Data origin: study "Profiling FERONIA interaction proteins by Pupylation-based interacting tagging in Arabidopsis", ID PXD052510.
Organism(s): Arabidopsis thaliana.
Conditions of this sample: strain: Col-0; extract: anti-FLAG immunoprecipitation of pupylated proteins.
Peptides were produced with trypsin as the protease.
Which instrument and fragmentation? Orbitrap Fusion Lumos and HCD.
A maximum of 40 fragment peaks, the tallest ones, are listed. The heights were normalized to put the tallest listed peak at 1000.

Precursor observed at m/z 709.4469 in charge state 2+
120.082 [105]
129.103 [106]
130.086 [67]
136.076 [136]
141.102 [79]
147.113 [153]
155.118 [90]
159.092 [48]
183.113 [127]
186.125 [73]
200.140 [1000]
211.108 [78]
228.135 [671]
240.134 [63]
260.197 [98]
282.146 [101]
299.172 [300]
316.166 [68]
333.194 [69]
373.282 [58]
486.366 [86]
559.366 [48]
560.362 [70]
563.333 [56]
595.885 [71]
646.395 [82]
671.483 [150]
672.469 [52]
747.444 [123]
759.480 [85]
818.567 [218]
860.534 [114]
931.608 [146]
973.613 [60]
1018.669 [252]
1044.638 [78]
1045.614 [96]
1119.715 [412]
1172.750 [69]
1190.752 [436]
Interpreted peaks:
m/z 147.113: y1 +K
m/z 260.197: y2 +L
m/z 373.282: y3 +L
m/z 486.366: y4 +I
m/z 671.483: y5 +K[Carbamidomethyl]
m/z 1018.669: y8 +SLF
m/z 1119.715: y9 +T
m/z 560.362: y9++
m/z 1190.752: y10 +A
m/z 595.885: y10++
m/z 228.135: b2 +NL
m/z 299.172: b3 +A
m/z 1045.614: b9
m/z 129.103: y1-H2O
m/z 130.086: y1-NH3
m/z 1172.750: y10-H2O
m/z 211.108: b2-NH3
m/z 282.146: b3-NH3
m/z 200.140: a2
m/z 333.194: internal-FK[Carbamidomethyl]
m/z 559.366: internal-LFK[Carbamidomethyl]I
m/z 120.082: imm F
Best candidate: NLATSLFK[Carbamidomethyl]ILLK
Certainty: high
Elemental formula: C67H116N16O17; Precursor mass error: +6.2 ppm; Backbone bonds with an ion: 8 of 11; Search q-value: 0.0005; Neutral mass: 1416.879 Da